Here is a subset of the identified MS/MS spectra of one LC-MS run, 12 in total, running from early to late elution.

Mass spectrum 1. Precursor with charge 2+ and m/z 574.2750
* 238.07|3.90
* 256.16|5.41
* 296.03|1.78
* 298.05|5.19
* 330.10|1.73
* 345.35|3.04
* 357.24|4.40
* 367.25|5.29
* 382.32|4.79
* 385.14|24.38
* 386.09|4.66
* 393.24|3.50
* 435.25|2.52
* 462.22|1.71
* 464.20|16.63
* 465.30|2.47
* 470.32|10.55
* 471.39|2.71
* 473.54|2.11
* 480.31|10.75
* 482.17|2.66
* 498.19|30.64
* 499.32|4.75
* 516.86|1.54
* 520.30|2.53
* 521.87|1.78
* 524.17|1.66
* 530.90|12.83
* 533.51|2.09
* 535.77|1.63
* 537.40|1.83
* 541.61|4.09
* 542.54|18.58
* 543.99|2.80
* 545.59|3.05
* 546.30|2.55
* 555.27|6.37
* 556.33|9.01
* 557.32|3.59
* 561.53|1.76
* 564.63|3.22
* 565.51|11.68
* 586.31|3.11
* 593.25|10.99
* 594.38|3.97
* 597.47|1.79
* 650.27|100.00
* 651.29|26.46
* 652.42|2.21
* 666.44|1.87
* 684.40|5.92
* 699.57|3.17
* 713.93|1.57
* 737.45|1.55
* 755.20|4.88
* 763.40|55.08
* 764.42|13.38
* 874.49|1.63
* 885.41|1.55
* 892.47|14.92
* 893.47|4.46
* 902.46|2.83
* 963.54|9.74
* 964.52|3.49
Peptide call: SPAEIGEAM[Oxidation]AR
Probability correct: 0.99
Calculated mass: 1146.5339 Da | Backbone bonds with an ion: 9 of 10
Peak assignments:
- 238.07: b3-H2O
- 256.16: b3
- 357.24: a4
- 367.25: b4-H2O
- 382.32: y7++
- 385.14: b4
- 386.09: b4 iso1
- 393.24: y3
- 464.20: y4
- 465.30: y4 iso1
- 470.32: a5
- 480.31: b5-H2O
- 482.17: y9++
- 498.19: b5
- 499.32: b5 iso1
- 530.90: y10++
- 555.27: b6
- 565.51: parent-H2O++
- 593.25: y5
- 594.38: y5 iso1
- 650.27: y6
- 651.29: y6 iso1
- 684.40: b7
- 755.20: b8
- 763.40: y7
- 764.42: y7 iso1
- 892.47: y8
- 893.47: y8 iso1
- 902.46: b9
- 963.54: y9
- 964.52: y9 iso1

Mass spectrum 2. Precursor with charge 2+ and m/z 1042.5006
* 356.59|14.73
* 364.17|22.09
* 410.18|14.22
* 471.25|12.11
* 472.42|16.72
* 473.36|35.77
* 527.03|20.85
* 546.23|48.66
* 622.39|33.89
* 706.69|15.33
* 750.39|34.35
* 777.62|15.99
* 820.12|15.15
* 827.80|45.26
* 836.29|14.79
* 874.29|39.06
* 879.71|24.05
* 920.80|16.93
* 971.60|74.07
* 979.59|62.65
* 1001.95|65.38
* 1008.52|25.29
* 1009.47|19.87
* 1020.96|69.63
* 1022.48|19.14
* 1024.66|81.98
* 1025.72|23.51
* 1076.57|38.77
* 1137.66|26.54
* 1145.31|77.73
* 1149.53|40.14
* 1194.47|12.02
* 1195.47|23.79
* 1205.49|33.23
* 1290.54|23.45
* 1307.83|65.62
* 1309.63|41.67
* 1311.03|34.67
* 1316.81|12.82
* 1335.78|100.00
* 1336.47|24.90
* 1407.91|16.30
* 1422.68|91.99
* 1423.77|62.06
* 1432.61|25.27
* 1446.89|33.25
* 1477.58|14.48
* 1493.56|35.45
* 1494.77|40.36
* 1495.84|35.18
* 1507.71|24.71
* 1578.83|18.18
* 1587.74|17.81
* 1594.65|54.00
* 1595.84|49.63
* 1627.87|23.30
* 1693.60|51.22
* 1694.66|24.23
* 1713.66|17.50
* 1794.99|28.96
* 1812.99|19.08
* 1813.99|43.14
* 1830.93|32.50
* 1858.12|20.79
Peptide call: KVYVTADNGQEEEYSVPR
Probability correct: 0.99
Calculated mass: 2082.9858 Da | Backbone bonds with an ion: 10 of 17
Peak assignments:
- 472.42: b4-H2O
- 473.36: b4-NH3
- 750.39: y6
- 777.62: b7
- 879.71: y7
- 1008.52: y8
- 1009.47: y8 iso1
- 1076.57: b10
- 1205.49: b11
- 1290.54: y11-NH3
- 1307.83: y11
- 1422.68: y12
- 1423.77: y12 iso1
- 1493.56: y13
- 1594.65: y14
- 1595.84: y14 iso1
- 1693.60: y15
- 1694.66: y15 iso1
- 1713.66: b15
- 1794.99: b16-H2O
- 1812.99: b16

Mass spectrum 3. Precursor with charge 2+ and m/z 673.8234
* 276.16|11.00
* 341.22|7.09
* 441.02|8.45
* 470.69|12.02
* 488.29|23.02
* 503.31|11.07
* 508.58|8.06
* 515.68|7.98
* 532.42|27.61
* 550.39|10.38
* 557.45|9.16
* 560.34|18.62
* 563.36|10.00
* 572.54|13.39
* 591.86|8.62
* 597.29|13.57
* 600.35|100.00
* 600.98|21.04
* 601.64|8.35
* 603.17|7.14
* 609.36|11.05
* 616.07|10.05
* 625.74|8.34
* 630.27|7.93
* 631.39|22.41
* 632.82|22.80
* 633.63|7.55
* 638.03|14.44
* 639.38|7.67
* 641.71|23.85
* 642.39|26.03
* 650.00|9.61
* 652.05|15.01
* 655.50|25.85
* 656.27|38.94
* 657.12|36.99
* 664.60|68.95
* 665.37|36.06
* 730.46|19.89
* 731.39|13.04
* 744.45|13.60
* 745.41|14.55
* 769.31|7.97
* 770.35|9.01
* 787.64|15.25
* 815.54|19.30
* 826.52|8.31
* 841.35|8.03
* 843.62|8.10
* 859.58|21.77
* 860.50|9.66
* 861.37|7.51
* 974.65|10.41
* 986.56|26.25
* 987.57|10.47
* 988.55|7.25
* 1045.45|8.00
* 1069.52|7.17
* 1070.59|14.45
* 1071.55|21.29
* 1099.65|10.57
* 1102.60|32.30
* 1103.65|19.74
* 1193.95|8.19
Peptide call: FPGADEGLGPQMK
Probability correct: 0.99
Calculated mass: 1345.6336 Da | Backbone bonds with an ion: 9 of 12
Peak assignments:
- 488.29: b5
- 503.31: y4
- 560.34: y5
- 600.35: y12++
- 656.27: b7-H2O
- 664.60: parent-H2O++
- 730.46: y7
- 769.31: b8-H2O
- 826.52: b9-H2O
- 859.58: y8
- 860.50: y8 iso1
- 974.65: y9
- 1045.45: y10
- 1069.52: b11
- 1102.60: y11
- 1103.65: y11 iso1

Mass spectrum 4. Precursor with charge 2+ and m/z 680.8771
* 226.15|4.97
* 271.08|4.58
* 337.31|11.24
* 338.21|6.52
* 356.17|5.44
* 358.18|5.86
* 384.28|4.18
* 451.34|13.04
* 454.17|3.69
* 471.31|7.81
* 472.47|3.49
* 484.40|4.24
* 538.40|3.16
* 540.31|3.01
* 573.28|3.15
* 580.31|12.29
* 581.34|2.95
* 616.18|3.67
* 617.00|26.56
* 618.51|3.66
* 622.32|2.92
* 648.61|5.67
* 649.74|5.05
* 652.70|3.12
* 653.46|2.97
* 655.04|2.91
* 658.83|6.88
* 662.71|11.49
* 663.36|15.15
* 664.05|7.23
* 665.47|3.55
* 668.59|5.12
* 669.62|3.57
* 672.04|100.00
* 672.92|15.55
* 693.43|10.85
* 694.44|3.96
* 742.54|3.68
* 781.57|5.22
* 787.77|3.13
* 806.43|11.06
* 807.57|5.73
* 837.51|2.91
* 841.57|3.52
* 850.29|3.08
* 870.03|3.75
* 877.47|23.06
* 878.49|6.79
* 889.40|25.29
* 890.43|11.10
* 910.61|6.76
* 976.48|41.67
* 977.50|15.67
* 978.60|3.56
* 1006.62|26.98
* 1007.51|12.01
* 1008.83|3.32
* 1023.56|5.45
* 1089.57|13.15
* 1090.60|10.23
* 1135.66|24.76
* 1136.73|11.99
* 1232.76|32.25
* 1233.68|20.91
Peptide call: KPEEALIEIYR
Probability correct: 0.99
Calculated mass: 1359.7398 Da | Backbone bonds with an ion: 9 of 10
Peak assignments:
- 226.15: b2
- 337.31: b3-H2O
- 451.34: y3
- 484.40: b4
- 580.31: y4
- 581.34: y4 iso1
- 617.00: y10++
- 672.04: parent-H2O++
- 693.43: y5
- 694.44: y5 iso1
- 781.57: b7
- 806.43: y6
- 807.57: y6 iso1
- 877.47: y7
- 878.49: y7 iso1
- 910.61: b8
- 1006.62: y8
- 1007.51: y8 iso1
- 1023.56: b9
- 1135.66: y9
- 1136.73: y9 iso1
- 1232.76: y10
- 1233.68: y10 iso1

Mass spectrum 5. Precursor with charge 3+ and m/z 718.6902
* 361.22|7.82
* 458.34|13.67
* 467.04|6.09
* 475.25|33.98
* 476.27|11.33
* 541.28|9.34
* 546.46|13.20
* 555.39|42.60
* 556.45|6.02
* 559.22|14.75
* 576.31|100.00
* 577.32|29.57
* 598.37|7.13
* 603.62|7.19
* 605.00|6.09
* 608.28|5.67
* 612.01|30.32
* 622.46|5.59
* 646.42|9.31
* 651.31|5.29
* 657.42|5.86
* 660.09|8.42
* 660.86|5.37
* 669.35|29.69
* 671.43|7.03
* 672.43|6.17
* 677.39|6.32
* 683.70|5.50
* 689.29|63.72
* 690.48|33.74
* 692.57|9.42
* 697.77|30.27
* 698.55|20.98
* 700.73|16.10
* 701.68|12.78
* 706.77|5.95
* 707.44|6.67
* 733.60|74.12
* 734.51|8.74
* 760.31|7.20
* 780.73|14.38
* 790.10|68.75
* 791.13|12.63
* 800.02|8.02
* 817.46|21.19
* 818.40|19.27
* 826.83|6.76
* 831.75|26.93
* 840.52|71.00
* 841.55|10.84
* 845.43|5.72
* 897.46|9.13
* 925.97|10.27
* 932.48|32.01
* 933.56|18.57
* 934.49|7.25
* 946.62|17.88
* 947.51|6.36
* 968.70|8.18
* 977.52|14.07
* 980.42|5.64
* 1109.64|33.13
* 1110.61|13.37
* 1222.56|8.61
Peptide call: TVLTM[Oxidation]QQQYLDGAITNGER
Probability correct: 0.99
Calculated mass: 2153.0423 Da | Backbone bonds with an ion: 11 of 18
Peak assignments:
- 361.22: y3
- 467.04: y9++
- 475.25: y4
- 476.27: y4 iso1
- 546.46: b9-H2O++
- 555.39: b9++
- 559.22: y5-NH3
- 576.31: y5
- 577.32: y5 iso1
- 605.00: y11++
- 612.01: b10++
- 671.43: y6-H2O
- 689.29: y6
- 697.77: b12++
- 733.60: b13++
- 760.31: y7
- 790.10: b14++
- 817.46: y8
- 840.52: b15++
- 897.46: b16++
- 925.97: b17++
- 932.48: y9
- 933.56: y9 iso1
- 946.62: b8
- 947.51: b8 iso1
- 968.70: y17-H2O++
- 977.52: y17++
- 1109.64: b9
- 1110.61: b9 iso1
- 1222.56: b10

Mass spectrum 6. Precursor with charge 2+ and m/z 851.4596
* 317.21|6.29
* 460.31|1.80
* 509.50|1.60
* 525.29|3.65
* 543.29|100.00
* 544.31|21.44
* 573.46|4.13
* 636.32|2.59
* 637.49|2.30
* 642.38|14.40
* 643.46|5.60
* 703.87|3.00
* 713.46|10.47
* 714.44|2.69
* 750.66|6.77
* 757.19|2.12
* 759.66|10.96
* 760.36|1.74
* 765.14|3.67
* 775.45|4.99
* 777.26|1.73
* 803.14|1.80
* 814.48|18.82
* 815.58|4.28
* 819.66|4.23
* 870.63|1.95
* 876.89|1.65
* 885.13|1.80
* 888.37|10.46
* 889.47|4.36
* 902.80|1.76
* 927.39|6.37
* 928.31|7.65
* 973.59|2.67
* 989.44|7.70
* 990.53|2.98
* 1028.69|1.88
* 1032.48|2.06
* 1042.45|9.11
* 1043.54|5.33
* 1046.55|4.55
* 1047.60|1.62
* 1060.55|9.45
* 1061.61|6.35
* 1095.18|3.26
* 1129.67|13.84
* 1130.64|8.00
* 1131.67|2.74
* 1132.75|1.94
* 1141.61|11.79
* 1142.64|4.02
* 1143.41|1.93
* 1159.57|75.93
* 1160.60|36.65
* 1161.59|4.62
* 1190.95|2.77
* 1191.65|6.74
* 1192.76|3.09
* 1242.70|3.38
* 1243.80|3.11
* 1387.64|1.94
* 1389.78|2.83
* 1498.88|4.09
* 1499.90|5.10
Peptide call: AIQM[Oxidation]ISDITAVPEIGK
Probability correct: 0.99
Calculated mass: 1700.9019 Da | Backbone bonds with an ion: 11 of 15
Peak assignments:
- 317.21: y3
- 525.29: y5-H2O
- 543.29: y5
- 544.31: y5 iso1
- 642.38: y6
- 643.46: y6 iso1
- 713.46: y7
- 714.44: y7 iso1
- 759.66: y14++
- 775.45: b7
- 814.48: y8
- 815.58: y8 iso1
- 888.37: b8
- 889.47: b8 iso1
- 989.44: b9
- 990.53: b9 iso1
- 1032.48: a10
- 1042.45: y10 or b10-H2O
- 1060.55: b10
- 1061.61: b10 iso1
- 1129.67: y11
- 1130.64: y11 iso1
- 1141.61: b11-H2O
- 1159.57: b11
- 1160.60: b11 iso1
- 1242.70: y12
- 1243.80: y12 iso1
- 1389.78: y13
- 1498.88: b14
- 1499.90: y14-H2O

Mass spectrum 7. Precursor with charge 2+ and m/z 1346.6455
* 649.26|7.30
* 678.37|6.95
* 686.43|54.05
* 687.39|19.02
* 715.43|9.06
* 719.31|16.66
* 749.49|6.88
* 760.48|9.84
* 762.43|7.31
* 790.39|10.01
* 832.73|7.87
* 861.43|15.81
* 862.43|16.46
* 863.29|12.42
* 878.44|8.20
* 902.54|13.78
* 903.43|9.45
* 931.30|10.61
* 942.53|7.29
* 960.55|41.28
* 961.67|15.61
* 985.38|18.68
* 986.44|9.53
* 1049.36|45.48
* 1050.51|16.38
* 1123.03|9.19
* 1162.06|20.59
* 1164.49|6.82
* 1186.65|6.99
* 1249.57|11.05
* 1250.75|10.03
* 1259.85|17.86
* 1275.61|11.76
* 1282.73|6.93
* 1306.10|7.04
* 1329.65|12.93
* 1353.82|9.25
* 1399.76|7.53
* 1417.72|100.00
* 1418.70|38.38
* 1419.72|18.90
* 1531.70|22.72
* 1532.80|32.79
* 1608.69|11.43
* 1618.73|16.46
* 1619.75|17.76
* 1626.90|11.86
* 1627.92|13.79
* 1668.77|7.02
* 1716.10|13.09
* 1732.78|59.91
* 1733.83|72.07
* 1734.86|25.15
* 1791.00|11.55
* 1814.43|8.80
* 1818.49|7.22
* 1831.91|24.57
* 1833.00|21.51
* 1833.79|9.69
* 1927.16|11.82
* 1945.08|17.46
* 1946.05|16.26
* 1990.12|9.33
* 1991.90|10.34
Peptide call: AEGYEVVLVNSNPASIM[Oxidation]TDPEVADR
Probability correct: 0.90
Calculated mass: 2691.2698 Da | Backbone bonds with an ion: 11 of 24
Peak assignments:
- 649.26: b6
- 686.43: y6
- 687.39: y6 iso1
- 861.43: b8
- 902.54: y8
- 903.43: y8 iso1
- 942.53: b9-H2O
- 960.55: b9
- 961.67: b9 iso1
- 1049.36: y9
- 1050.51: y9 iso1
- 1249.57: y11
- 1250.75: y11 iso1
- 1275.61: b12
- 1399.76: y13-H2O
- 1417.72: y13
- 1418.70: y13 iso1
- 1531.70: y14
- 1618.73: y15
- 1619.75: y15 iso1
- 1626.90: b16-NH3
- 1627.92: b16-NH3 iso1
- 1732.78: y16
- 1733.83: y16 iso1
- 1791.00: b17
- 1831.91: y17
- 1833.00: y17 iso1
- 1945.08: y18
- 1946.05: y18 iso1

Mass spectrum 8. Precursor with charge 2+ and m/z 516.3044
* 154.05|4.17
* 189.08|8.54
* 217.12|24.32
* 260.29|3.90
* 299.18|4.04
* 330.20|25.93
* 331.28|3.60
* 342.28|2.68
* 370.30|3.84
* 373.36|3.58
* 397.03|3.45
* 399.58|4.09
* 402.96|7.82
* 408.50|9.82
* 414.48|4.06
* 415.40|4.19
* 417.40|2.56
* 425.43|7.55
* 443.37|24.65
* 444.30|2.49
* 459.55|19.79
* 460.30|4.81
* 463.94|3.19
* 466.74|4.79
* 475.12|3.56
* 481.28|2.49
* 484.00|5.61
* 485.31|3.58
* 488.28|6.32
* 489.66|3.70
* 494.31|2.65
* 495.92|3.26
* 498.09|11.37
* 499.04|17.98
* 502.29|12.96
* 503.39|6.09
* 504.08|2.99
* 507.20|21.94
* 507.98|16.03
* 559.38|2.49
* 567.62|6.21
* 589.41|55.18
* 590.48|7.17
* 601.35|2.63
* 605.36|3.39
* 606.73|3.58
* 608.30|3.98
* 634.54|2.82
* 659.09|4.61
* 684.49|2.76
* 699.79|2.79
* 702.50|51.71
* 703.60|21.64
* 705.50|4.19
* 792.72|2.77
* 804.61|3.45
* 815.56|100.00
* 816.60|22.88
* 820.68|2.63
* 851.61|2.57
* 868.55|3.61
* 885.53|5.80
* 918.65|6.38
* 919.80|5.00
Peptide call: SELLSEILK
Probability correct: 0.99
Calculated mass: 1030.5910 Da | Backbone bonds with an ion: 7 of 8
Peak assignments:
- 189.08: a2
- 217.12: b2
- 260.29: y2
- 330.20: b3
- 373.36: y3
- 408.50: y7++
- 443.37: b4
- 444.30: b4 iso1
- 485.31: y4-NH3
- 502.29: y4
- 507.20: parent-H2O++
- 589.41: y5
- 590.48: y5 iso1
- 684.49: y6-H2O
- 702.50: y6
- 703.60: y6 iso1
- 815.56: y7
- 816.60: y7 iso1
- 885.53: b8

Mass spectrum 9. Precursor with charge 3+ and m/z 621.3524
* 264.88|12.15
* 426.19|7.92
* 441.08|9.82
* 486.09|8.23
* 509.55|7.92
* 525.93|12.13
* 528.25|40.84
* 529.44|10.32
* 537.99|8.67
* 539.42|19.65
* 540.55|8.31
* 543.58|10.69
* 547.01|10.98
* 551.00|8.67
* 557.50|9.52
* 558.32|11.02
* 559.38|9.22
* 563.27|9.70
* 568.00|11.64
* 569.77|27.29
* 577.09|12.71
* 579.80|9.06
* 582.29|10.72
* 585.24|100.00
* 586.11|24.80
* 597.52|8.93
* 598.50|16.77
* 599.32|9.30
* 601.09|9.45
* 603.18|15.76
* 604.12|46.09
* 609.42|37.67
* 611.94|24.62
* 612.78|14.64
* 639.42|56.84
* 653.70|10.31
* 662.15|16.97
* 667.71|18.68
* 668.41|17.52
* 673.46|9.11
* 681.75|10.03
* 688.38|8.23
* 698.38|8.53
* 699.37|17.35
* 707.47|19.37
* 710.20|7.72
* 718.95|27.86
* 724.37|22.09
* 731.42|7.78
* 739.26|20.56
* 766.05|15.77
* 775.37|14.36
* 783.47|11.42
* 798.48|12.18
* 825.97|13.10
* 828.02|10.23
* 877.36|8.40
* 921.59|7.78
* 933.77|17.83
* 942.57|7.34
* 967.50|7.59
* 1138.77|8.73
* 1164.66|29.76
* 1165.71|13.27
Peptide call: VLNVLGQPVDELGPVNAK
Probability correct: 0.90
Calculated mass: 1861.0309 Da | Backbone bonds with an ion: 8 of 17
Peak assignments:
- 426.19: b4
- 528.25: y5
- 529.44: y5 iso1
- 539.42: b5
- 540.55: b5 iso1
- 569.77: y11++
- 585.24: y6
- 586.11: y6 iso1
- 639.42: b12++
- 698.38: y7
- 718.95: y14++
- 724.37: b7
- 766.05: b15++
- 942.57: y9
- 1164.66: b11
- 1165.71: b11 iso1

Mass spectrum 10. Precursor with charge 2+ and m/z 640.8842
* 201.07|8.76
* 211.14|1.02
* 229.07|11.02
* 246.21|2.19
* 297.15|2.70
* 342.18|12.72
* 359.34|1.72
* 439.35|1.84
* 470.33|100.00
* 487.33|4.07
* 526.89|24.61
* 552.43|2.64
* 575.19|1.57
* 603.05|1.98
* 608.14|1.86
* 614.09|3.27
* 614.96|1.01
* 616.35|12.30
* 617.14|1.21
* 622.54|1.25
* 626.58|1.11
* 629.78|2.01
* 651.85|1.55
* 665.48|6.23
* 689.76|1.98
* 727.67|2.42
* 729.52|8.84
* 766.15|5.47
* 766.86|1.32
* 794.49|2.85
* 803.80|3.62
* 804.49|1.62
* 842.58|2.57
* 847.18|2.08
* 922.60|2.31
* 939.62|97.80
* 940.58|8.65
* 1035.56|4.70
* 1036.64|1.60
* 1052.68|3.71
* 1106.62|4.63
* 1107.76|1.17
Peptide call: DLLPLLEQIAR
Probability correct: 0.99
Calculated mass: 1279.7500 Da | Backbone bonds with an ion: 8 of 10
Peak assignments:
- 201.07: a2
- 211.14: b2-H2O
- 229.07: b2
- 246.21: y2
- 342.18: b3
- 470.33: y8++ or y4-NH3
- 487.33: y4
- 526.89: y9++
- 552.43: b5
- 616.35: y5
- 665.48: b6
- 729.52: y6
- 794.49: b7
- 842.58: y7
- 939.62: y8
- 940.58: y8 iso1
- 1052.68: y9
- 1106.62: b10
- 1107.76: b10 iso1

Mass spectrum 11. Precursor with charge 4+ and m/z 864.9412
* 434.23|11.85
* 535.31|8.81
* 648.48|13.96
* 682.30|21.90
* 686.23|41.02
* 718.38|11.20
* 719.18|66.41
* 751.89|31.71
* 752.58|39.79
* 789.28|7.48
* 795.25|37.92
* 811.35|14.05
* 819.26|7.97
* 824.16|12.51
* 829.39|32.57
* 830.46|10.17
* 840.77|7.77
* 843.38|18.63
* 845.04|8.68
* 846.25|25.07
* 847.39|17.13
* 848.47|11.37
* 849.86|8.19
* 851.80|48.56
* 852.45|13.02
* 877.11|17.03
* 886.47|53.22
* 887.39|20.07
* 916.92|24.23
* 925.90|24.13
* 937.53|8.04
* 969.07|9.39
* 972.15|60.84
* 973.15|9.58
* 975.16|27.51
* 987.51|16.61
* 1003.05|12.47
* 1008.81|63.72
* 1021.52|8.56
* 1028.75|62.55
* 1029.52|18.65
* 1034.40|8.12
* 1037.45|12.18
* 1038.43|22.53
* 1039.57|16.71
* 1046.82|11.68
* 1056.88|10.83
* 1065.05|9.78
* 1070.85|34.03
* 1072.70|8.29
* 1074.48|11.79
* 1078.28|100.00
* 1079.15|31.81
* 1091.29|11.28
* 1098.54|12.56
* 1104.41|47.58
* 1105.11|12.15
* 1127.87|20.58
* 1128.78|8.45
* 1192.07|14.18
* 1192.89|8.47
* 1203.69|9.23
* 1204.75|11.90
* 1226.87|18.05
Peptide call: VFAERDPAKLDWASVGAEIVVESTGFFTDATK
Probability correct: 0.99
Calculated mass: 3455.7249 Da | Backbone bonds with an ion: 12 of 31
Peak assignments:
- 434.23: y4
- 535.31: y5
- 682.30: y6
- 686.23: b19+++
- 718.38: b6
- 719.18: b20+++
- 795.25: b22+++
- 829.39: y7
- 830.46: y7 iso1
- 886.47: y8 or b8
- 972.15: b18++
- 987.51: y9
- 1008.81: b28+++
- 1028.75: b19++
- 1070.85: b30+++ or y30+++
- 1074.48: y10
- 1078.28: b20++
- 1104.41: b31+++
- 1127.87: b21++
- 1192.07: b22++
- 1203.69: y11

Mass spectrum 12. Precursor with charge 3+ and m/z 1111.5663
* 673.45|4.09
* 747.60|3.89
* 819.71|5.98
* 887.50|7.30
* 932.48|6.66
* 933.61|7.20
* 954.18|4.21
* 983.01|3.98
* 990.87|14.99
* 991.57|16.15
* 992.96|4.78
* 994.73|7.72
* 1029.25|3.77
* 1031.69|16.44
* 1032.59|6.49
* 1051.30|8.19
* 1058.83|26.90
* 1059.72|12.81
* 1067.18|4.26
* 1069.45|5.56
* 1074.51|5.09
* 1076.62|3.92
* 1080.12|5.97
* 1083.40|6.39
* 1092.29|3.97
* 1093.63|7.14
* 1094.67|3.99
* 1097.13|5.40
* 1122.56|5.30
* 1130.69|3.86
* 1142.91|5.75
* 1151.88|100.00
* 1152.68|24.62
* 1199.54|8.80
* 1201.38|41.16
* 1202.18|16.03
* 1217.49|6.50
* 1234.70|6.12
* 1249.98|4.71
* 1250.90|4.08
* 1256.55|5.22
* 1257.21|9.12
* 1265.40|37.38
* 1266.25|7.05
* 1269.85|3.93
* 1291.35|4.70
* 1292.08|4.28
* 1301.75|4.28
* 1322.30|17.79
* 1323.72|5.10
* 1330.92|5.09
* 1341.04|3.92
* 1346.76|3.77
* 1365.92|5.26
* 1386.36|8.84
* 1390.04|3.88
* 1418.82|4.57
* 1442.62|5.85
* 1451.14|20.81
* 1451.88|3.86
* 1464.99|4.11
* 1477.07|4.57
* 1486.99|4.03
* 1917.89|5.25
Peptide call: TFIAEELQVSVENVTAFVLGGHGDTM[Oxidation]VPLSR
Probability correct: 0.90
Calculated mass: 3331.6758 Da | Backbone bonds with an ion: 9 of 30
Peak assignments:
- 673.45: b6-H2O
- 887.50: y17++
- 932.48: b8
- 991.57: y9
- 1031.69: b9
- 1032.59: b9 iso1
- 1058.83: y20++
- 1151.88: y22++
- 1199.54: b11-H2O
- 1201.38: y23++
- 1265.40: y24++
- 1346.76: b12
- 1386.36: y26++
- 1451.14: y27++

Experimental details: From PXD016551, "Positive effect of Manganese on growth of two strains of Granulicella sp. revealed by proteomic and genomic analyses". This one is from Granulicella sp. Sample conditions: strain: WH15; genome: CP042596; material: cells (cytosolic protein extract); time: day 4 of growth; medium: PSYL5 medium. Cleaved with trypsin. Precursors were fragmented using CID; instrument: LTQ Orbitrap Velos. Fragments were measured at unit resolution, so match them within 0.5 m/z.